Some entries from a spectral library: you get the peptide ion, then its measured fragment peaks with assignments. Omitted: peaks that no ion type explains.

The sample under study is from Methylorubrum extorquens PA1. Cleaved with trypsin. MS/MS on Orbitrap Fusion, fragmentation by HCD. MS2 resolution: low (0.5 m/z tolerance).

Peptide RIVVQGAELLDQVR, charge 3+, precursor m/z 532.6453
175.15/22 = y1
274.18/8 = y2
298.91/18 = b5^2
315.78/8 = y5^2
327.42/28 = b6^2
362.74/10 = b7^2
369.27/21 = b3
402.23/22 = y3
403.16/6 = y3 isotope
468.45/26 = b4
469.27/8 = b4 isotope
517.43/92 = y4
518.30/20 = y4 isotope
596.41/15 = b5
612.54/8 = y5-H2O
630.45/100 = y5
631.55/21 = y5 isotope
653.59/51 = b6
724.56/33 = b7
725.52/10 = b7 isotope
743.59/25 = y6
853.63/64 = b8
854.61/29 = b8 isotope
872.58/18 = y7
1079.63/7 = b10
Certainty: 99%

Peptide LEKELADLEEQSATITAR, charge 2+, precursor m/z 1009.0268
215.20/10 = a2
347.25/38 = y3
371.20/11 = b3
500.30/34 = b4
595.56/10 = b5-H2O
613.52/20 = b5
632.45/9 = y6
684.60/14 = b6
799.52/18 = b7
830.58/18 = y8-NH3
888.19/100 = y16^2
912.53/24 = b8
976.59/29 = y9
1000.27/23 = precursor-H2O^2
1041.78/12 = b9
1105.71/35 = y10
1218.81/9 = y11
1333.89/22 = y12
1404.85/35 = y13
1405.85/15 = y13 isotope
1517.84/13 = y14
Certainty: 99%

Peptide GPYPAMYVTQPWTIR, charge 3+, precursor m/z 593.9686
136.06/24 = imm Y
155.07/12 = b2
175.00/11 = y1
318.21/10 = b3
336.93/24 = y5^2
389.41/15 = y3
486.48/7 = b5
575.52/9 = y4
589.37/7 = a6
617.38/10 = b6
672.60/100 = y5
673.74/16 = y5 isotope
780.50/25 = b7
901.69/7 = y7
Certainty: 99%